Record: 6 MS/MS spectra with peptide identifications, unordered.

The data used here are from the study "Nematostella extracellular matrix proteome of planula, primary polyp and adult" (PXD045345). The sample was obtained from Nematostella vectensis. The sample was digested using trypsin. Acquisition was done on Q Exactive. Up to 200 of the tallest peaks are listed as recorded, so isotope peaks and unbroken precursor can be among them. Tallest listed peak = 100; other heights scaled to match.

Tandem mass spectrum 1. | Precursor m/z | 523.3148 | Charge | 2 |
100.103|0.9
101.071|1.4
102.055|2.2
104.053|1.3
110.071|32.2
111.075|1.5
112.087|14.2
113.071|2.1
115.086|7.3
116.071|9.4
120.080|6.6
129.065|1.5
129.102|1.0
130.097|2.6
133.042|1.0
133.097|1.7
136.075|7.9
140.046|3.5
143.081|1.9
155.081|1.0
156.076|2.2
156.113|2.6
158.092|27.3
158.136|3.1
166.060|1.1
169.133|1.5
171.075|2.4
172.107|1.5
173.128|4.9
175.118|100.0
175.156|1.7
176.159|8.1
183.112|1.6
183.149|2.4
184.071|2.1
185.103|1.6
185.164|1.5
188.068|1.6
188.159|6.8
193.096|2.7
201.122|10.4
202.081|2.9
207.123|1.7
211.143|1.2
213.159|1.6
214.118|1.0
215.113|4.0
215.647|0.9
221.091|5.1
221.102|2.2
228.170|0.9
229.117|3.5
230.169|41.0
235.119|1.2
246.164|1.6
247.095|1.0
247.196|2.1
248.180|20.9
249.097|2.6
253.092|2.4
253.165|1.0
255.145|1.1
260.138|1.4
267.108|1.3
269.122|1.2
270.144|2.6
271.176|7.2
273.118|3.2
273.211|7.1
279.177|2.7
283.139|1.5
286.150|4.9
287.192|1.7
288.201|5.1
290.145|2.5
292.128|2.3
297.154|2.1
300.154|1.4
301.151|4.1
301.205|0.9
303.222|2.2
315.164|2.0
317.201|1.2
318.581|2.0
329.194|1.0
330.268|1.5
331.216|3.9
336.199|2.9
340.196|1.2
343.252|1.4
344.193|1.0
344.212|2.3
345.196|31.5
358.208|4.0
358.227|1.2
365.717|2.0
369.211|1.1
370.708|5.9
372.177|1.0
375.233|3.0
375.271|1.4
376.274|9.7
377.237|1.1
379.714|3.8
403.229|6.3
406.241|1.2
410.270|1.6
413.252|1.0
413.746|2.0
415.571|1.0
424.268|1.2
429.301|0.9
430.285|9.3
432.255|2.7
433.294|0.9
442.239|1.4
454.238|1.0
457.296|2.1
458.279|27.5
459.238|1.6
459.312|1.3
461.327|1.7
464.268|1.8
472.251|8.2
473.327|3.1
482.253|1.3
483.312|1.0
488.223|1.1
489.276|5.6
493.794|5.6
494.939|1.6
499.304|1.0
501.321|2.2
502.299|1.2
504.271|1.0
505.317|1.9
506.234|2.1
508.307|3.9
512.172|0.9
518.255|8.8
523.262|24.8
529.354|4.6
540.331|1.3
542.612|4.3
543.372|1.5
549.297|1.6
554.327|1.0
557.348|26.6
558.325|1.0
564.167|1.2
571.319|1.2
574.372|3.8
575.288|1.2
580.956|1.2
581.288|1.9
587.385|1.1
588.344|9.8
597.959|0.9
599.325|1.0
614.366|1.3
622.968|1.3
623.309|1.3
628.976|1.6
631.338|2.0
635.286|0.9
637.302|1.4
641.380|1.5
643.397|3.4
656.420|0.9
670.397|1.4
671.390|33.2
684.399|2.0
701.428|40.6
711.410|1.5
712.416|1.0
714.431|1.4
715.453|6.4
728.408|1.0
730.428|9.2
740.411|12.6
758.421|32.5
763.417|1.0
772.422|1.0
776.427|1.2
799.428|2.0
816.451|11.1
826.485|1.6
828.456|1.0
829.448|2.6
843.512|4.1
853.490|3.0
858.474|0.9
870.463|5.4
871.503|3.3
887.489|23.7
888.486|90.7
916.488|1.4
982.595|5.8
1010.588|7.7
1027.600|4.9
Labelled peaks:
Imm-R-NH3: 112.09
y1-NH3: 158.09
int. SL-CO: 173.13
y1: 175.12
int. SL-H2O: 183.11
int. NS-H2O: 184.07
int. IV-CO: 185.16
int. SL: 201.12
int. NS: 202.08
int. IV: 213.16
int. VN: 214.12
cleaved tag: 230.17
y2-NH3: 271.18
int. VNS-H2O: 283.14
y2: 288.20
int. NSL-H2O: 297.15
int. VNS: 301.15
int. NSL: 315.16
a1: 317.20
b1: 345.20
y3-NH3: 358.21
y3: 375.23
a2: 430.29
b2: 458.28
y4-NH3: 472.25
y4: 489.28
a3: 529.35
b3: 557.35
y5-NH3: 571.32
y5: 588.34
a4: 643.40
b4: 671.39
y6-NH3: 684.40
y6: 701.43
a5: 730.43
b5-H2O: 740.41
b5: 758.42
a6: 843.51
b6-H2O: 853.49
b6: 871.50
Matches: {"(+229.16)-DIVNSLR": 0.99}
Mods: a TMT 6/10/11-plex tag on the N-terminus
Elemental formula: C42[13C]4H81N12[15N]O14
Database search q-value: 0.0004

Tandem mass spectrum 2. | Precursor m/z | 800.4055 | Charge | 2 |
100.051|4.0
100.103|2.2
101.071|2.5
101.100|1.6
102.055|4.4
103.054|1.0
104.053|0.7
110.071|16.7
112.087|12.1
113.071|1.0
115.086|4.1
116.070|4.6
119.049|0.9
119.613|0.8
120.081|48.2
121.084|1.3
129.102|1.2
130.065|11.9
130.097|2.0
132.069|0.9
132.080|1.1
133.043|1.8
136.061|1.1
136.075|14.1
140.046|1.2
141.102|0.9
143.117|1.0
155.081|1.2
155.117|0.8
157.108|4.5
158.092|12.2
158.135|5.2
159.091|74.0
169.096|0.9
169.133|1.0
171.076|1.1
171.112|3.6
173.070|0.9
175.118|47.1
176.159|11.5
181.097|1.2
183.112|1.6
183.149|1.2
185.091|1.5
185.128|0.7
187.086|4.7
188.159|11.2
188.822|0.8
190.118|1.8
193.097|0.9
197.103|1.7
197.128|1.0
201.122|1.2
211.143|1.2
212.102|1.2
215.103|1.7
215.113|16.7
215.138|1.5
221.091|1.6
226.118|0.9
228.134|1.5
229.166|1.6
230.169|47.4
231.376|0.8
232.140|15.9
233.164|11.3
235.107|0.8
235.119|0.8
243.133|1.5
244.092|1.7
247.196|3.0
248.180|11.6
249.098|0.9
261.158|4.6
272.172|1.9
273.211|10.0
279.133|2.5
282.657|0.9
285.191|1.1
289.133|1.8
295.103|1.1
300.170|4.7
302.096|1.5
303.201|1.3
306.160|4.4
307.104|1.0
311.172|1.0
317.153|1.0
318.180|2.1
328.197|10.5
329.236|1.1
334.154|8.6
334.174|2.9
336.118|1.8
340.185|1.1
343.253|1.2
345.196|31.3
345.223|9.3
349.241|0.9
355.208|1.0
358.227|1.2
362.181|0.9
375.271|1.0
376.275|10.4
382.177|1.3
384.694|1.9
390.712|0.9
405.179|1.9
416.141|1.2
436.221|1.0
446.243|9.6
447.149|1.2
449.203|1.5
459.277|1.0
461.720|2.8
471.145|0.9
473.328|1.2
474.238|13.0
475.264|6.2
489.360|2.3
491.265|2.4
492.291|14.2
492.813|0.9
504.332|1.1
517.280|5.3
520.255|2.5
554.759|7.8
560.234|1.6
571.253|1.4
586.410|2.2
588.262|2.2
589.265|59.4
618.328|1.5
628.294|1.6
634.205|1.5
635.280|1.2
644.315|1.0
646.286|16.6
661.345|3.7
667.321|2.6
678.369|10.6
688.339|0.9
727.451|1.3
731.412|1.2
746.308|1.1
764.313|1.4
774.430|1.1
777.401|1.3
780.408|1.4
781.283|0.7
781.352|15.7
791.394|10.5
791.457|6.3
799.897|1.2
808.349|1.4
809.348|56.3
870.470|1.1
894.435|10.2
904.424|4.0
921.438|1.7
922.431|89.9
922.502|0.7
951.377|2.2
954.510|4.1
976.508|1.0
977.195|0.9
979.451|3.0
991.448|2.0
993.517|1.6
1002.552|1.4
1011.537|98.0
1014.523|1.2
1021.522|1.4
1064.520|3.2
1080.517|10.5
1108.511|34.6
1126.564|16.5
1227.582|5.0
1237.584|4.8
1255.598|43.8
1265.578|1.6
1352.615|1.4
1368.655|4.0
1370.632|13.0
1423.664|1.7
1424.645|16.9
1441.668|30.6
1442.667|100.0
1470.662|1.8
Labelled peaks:
Imm-E: 102.06
Imm-R-NH3: 112.09
Imm-F: 120.08
Imm-F isotope: 121.08
Imm-Y: 136.08
int. IG-CO: 143.12
y1-H2O: 157.11
y1-NH3: 158.09
Imm-W: 159.09
int. IG: 171.11
y1: 175.12
int. GY-CO: 193.10
y2-NH3: 215.11
int. GY: 221.09
cleaved tag: 230.17
y2: 232.14
int. FI-CO: 233.16
int. FI: 261.16
int. LW-CO: 272.17
int. LW: 300.17
int. EDG: 302.10
int. WF-CO: 306.16
int. FIG: 318.18
y3-NH3: 328.20
int. WF: 334.15
int. GYL: 334.17
int. DGY: 336.12
b1: 345.20
y3: 345.22
a2: 446.24
int. DGYL: 449.20
b2: 474.24
y4-NH3: 475.26
y4: 492.29
int. GYLW: 520.26
b3-H2O: 571.25
b3: 589.27
b4: 646.29
y5-NH3: 661.35
y5: 678.37
y6-NH3: 774.43
a5: 781.35
p-H2O²⁺: 791.39
y6: 791.46
b5: 809.35
a6: 894.44
b6-H2O: 904.42
b6: 922.43
y7: 954.51
y8: 1011.54
a7: 1080.52
b7: 1108.51
y9: 1126.56
b9: 1368.66
Matches: {"(+229.16)-DEDGYLWFIGR": 0.99}
Mods: a TMT 6/10/11-plex tag on the N-terminus
Elemental formula: C72[13C]4H107N16[15N]O21
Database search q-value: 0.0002

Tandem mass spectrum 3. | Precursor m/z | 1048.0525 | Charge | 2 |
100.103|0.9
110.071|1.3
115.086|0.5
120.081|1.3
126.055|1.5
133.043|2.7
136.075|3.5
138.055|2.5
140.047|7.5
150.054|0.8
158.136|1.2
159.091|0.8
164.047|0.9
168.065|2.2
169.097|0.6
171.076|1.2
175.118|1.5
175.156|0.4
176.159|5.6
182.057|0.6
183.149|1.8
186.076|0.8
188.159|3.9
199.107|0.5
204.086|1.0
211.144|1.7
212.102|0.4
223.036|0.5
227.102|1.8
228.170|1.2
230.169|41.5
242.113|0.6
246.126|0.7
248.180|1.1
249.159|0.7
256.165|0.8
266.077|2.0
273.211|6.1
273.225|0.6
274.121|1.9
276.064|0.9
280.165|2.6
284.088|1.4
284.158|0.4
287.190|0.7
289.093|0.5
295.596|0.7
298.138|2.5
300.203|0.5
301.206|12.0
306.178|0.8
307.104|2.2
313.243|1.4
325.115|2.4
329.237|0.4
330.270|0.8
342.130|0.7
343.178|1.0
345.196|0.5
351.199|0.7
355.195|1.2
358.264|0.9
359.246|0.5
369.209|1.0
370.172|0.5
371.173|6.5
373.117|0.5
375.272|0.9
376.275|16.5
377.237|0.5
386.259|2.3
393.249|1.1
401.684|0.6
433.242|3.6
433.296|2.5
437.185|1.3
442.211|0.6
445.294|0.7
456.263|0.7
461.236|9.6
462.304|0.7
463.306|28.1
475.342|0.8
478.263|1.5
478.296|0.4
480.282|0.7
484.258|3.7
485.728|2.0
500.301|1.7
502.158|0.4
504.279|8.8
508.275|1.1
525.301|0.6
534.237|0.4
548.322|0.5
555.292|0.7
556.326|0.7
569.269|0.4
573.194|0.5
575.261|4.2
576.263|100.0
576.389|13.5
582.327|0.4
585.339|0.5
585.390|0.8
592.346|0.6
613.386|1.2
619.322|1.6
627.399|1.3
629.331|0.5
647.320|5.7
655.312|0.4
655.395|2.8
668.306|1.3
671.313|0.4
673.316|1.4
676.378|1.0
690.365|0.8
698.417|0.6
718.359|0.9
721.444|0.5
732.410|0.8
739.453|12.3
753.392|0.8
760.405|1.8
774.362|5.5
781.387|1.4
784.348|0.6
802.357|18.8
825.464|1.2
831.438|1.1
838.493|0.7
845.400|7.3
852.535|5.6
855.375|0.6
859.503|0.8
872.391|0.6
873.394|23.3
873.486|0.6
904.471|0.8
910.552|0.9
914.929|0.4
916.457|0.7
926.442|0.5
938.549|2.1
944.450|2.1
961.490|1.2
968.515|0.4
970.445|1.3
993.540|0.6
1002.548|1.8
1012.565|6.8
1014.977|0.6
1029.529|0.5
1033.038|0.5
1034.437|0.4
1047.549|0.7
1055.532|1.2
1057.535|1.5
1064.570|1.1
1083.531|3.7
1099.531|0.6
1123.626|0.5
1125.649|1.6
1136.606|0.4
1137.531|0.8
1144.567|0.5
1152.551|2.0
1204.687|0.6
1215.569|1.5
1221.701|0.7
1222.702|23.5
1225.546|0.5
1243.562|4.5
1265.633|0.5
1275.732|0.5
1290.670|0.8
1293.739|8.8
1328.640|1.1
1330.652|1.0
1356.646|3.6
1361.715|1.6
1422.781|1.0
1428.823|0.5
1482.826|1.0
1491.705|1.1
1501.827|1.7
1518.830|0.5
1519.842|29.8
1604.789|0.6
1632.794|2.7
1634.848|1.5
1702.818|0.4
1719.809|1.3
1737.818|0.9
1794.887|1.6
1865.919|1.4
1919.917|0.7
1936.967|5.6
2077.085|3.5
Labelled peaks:
Imm-C(cam): 133.04
Imm-Y: 136.08
int. AP: 169.10
int. PL-CO: 183.15
int. PE-CO: 199.11
int. PL: 211.14
int. PE: 227.10
cleaved tag: 230.17
int. LC(+57.02)-CO: 246.13
a1: 273.21
int. LC(+57.02): 274.12
int. C(+57.02)D: 276.06
int. PEA: 298.14
b1: 301.21
int. DPE: 342.13
y1-H2O: 358.26
y1-NH3: 359.25
int. PLC(+57.02): 371.17
int. C(+57.02)DP: 373.12
y1: 376.28
a2: 433.24
int. C(+57.02)LY: 437.19
int. APLC(+57.02): 442.21
y2-H2O: 445.29
b2: 461.24
y2: 463.31
int. PLC(+57.02)L: 484.26
int. C(+57.02)DPE: 502.16
int. PEAPL: 508.28
b3: 576.26
y3: 576.39
int. PLC(+57.02)LY: 647.32
int. PEAPLC(+57.02): 668.31
b4: 673.32
y4-H2O: 721.44
y4: 739.45
int. PLC(+57.02)LYI: 760.41
a5: 774.36
b5-H2O: 784.35
b5: 802.36
a6: 845.40
y5: 852.54
b6: 873.39
b7: 970.45
y6: 1012.57
a8: 1055.53
b8: 1083.53
y7: 1125.65
y8-H2O: 1204.69
a9: 1215.57
y8: 1222.70
b9-H2O: 1225.55
b9: 1243.56
y9-H2O: 1275.73
y9: 1293.74
b10: 1356.65
y10: 1422.78
y11-H2O: 1501.83
y11: 1519.84
a12: 1604.79
b12: 1632.79
y12: 1634.85
b13: 1719.81
y13: 1794.89
Matches: {"(+229.16)-AC(+57.02)DPEAPLC(+57.02)LYISK(+229.16)": 0.99}
Mods: a TMT 6/10/11-plex tag on the N-terminus, carbamidomethylation on C2, carbamidomethylation on C9 and a TMT 6/10/11-plex tag on K14
Elemental formula: C87[13C]8H153N19[15N]2O27S2
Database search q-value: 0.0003

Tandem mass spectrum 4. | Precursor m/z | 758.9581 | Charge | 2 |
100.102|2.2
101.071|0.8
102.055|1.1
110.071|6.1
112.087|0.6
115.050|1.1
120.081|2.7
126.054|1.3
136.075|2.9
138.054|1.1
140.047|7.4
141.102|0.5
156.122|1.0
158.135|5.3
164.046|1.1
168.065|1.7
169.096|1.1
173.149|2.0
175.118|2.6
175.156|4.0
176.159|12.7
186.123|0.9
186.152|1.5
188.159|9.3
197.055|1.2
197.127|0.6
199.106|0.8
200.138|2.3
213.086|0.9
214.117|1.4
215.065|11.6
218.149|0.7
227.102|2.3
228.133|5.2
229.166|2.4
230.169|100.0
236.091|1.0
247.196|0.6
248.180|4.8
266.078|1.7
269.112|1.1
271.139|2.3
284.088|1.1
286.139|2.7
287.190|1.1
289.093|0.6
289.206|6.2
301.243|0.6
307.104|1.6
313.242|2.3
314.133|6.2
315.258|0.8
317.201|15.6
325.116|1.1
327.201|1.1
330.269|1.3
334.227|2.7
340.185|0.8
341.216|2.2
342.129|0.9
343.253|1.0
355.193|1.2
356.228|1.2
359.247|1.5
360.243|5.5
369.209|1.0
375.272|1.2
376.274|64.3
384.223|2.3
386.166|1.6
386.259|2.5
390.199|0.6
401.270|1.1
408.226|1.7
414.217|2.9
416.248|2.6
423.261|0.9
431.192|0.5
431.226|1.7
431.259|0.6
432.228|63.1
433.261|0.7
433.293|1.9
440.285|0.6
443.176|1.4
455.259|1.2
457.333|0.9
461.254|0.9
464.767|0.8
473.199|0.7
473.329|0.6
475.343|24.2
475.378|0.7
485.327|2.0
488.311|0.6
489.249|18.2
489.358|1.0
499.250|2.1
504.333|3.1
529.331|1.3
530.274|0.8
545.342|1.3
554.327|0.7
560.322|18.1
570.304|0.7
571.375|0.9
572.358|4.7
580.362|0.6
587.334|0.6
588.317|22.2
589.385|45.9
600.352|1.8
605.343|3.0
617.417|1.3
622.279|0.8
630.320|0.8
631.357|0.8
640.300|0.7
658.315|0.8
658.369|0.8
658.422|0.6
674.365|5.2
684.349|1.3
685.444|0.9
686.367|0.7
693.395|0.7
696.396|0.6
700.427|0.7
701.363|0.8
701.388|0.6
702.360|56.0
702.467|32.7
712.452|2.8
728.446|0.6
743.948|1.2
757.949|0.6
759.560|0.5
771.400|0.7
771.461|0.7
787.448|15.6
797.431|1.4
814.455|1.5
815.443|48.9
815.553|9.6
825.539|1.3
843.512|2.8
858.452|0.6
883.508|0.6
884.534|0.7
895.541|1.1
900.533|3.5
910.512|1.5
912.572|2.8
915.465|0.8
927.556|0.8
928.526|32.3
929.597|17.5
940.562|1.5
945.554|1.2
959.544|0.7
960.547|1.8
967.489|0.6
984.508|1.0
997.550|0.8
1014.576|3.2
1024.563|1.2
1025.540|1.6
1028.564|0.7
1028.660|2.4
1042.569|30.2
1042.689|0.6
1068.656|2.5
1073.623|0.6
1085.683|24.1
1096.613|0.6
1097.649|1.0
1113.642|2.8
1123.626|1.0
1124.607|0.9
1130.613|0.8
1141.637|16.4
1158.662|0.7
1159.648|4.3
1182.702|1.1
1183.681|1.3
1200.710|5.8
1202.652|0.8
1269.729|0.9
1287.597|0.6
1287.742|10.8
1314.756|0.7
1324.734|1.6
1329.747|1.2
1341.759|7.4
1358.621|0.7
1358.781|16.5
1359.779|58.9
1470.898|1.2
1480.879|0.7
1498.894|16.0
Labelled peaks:
int. VN-CO: 186.12
int. NI-CO: 200.14
int. VN: 214.12
int. NI: 228.13
cleaved tag: 230.17
int. GVN: 271.14
a1: 289.21
b1: 317.20
int. VNI: 327.20
int. NII: 341.22
y1-NH3: 359.25
y1: 376.27
int. GVNI: 384.22
int. DGVN: 386.17
b2-H2O: 414.22
b2: 432.23
int. VNII: 440.29
int. NIIN: 455.26
y2-H2O: 457.33
a3: 461.25
y2: 475.34
b3: 489.25
a4: 560.32
b4-H2O: 570.30
y3-H2O: 571.38
y3-NH3: 572.36
b4: 588.32
y3: 589.39
a5: 674.37
b5-H2O: 684.35
y4-NH3: 685.44
b5: 702.36
y4: 702.47
a6: 787.45
b6-H2O: 797.43
b6: 815.44
y5: 815.55
a7: 900.53
b7-H2O: 910.51
y6-NH3: 912.57
b7: 928.53
y6: 929.60
a8: 1014.58
b8-H2O: 1024.56
b8-NH3: 1025.54
y7: 1028.66
b8: 1042.57
y8-NH3: 1068.66
y8: 1085.68
a9: 1113.64
b9-H2O: 1123.63
b9-NH3: 1124.61
b9: 1141.64
y9-H2O: 1182.70
y9-NH3: 1183.68
y9: 1200.71
Matches: {"(+229.16)-SDGVNIINVK(+229.16)": 0.99}
Mods: a TMT 6/10/11-plex tag on the N-terminus and a TMT 6/10/11-plex tag on K10
Elemental formula: C61[13C]8H119N15[15N]2O20
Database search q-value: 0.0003

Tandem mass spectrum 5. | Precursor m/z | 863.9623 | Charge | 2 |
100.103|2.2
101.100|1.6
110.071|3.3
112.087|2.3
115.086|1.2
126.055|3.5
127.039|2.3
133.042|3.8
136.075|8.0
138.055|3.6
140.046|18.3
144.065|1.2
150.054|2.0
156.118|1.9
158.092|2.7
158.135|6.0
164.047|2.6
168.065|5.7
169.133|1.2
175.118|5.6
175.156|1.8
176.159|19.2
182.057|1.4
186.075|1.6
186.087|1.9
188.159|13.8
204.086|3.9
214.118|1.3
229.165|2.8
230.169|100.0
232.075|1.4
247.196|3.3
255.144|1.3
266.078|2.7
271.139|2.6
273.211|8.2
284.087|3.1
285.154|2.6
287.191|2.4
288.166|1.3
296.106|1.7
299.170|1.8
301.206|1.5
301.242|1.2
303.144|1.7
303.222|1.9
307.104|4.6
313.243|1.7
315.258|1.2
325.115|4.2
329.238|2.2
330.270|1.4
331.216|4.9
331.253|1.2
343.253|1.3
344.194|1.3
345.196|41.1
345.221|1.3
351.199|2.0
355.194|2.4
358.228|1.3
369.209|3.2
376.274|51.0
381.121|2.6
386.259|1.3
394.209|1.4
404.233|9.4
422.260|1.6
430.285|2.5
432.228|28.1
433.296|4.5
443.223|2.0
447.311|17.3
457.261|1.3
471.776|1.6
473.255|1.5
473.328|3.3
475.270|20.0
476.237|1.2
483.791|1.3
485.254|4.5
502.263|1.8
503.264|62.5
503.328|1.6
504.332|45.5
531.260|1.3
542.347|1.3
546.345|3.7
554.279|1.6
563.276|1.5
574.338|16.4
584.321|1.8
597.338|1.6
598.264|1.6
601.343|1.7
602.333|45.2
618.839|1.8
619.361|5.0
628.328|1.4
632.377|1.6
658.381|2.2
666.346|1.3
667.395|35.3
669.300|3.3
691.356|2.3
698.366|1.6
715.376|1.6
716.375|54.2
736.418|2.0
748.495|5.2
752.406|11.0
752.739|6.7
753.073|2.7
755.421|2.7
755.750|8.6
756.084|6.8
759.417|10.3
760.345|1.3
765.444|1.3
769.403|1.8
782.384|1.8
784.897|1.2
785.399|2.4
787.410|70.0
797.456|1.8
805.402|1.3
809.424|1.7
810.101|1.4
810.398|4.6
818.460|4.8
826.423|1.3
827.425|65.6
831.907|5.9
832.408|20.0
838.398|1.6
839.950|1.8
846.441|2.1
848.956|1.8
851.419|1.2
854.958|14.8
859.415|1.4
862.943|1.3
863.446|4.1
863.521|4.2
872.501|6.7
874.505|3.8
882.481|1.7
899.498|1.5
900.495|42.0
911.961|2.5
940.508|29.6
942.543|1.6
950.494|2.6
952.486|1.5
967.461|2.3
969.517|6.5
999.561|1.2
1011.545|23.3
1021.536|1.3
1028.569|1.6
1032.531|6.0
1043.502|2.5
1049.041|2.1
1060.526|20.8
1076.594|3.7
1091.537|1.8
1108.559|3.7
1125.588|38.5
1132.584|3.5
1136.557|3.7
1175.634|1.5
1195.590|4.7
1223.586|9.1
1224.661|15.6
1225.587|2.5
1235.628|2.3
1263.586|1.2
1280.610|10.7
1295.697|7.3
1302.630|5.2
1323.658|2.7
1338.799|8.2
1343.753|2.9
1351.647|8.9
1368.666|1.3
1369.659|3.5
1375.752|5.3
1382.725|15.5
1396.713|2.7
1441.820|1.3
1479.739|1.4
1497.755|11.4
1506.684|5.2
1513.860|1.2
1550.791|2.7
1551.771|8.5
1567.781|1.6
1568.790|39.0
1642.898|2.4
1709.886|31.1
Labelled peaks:
Imm-C(cam): 133.04
Imm-Y: 136.08
int. NA-CO: 158.09
int. NA: 186.09
int. VN: 214.12
cleaved tag: 230.17
int. AVN: 285.15
int. NAI: 299.17
b1: 345.20
y1: 376.27
int. C(+57.02)YG: 381.12
a2: 404.23
y2-NH3: 430.29
b2: 432.23
y2: 447.31
a3: 475.27
b3-H2O: 485.25
b3: 503.26
y3: 504.33
a4: 574.34
b4-H2O: 584.32
b4: 602.33
y4: 667.40
b5-H2O: 698.37
b5: 716.38
a6: 759.42
b6-H2O: 769.40
b6: 787.41
y5-NH3: 810.40
y5: 827.43
p-H2O²⁺: 854.96
a7: 872.50
b7-H2O: 882.48
b7: 900.50
y6: 940.51
y7: 1011.55
a8: 1032.53
b8-NH3: 1043.50
b8: 1060.53
y8-NH3: 1108.56
y8: 1125.59
a9: 1195.59
b9: 1223.59
y9: 1224.66
b10-NH3: 1263.59
b10: 1280.61
y10: 1295.70
a11: 1323.66
b11: 1351.65
y11: 1382.73
Matches: {"(+229.16)-DSAVNAIC(+57.02)YGAK(+229.16)": 0.99}
Mods: a TMT 6/10/11-plex tag on the N-terminus, carbamidomethylation on C8 and a TMT 6/10/11-plex tag on K12
Elemental formula: C69[13C]8H125N17[15N]2O23S
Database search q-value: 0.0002

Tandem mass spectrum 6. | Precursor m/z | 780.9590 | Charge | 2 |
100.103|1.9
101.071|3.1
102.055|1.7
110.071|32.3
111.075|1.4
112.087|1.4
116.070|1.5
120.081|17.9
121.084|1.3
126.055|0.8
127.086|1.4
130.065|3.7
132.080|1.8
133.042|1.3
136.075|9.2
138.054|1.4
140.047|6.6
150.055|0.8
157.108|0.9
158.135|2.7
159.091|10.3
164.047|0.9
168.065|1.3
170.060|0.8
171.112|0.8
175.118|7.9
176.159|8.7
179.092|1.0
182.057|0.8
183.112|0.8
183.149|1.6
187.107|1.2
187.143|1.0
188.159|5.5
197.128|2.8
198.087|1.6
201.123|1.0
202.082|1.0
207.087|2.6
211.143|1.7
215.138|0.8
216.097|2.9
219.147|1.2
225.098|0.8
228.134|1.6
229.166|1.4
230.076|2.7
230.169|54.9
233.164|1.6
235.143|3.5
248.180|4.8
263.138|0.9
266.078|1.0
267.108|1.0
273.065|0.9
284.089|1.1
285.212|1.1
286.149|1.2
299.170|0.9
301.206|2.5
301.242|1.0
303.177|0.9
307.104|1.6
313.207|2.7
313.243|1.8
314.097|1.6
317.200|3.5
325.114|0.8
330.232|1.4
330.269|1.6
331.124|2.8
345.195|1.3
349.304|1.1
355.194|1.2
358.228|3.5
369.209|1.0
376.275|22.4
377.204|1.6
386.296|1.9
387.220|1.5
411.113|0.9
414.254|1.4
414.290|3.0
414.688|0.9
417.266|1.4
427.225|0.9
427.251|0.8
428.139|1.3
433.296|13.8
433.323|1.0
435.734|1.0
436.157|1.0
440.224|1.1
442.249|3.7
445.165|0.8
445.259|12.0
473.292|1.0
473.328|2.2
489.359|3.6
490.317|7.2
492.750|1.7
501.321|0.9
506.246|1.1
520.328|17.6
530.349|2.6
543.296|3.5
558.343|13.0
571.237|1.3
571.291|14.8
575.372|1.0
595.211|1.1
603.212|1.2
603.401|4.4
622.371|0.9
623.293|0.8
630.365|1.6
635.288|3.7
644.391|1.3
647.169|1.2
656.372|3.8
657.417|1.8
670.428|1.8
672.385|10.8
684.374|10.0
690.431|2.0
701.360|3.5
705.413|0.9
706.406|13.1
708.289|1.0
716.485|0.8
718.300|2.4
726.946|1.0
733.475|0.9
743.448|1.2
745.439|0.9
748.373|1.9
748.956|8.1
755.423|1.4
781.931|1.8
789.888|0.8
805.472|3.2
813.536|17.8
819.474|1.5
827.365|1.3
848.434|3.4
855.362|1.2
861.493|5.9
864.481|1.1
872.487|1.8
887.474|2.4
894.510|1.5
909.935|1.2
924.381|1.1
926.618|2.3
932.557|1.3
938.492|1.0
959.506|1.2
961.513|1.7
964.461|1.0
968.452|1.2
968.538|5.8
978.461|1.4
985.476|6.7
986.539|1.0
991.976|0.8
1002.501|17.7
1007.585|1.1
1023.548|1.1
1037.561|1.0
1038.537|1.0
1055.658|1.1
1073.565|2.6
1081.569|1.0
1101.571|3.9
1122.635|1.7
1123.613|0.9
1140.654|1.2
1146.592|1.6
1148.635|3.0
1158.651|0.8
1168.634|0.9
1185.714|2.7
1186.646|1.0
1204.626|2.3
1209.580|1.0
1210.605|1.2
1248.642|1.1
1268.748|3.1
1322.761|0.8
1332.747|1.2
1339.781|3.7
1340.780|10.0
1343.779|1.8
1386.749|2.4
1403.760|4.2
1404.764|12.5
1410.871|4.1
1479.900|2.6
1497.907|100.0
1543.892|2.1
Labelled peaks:
Imm-E: 102.06
cleaved tag: 230.17
y1: 376.28
b1: 377.20
b2-CH4SO: 442.25
y2-NH3: 473.29
y2: 490.32
b2: 506.25
b3-CH4SO: 571.29
y3: 603.40
b3: 635.29
b4-CH4SO: 684.37
y4: 716.49
b4: 748.37
p-CH4SO²⁺: 748.96
y5: 813.54
b6-CH4SO: 894.51
y6: 926.62
y7: 1055.66
Matches: {"(+229.16)-M(+15.99)EEIPLLNK(+229.16)": 0.90}
Mods: a TMT 6/10/11-plex tag on the N-terminus, oxidation on M1 and a TMT 6/10/11-plex tag on K9
Elemental formula: C64[13C]8H123N13[15N]2O20S
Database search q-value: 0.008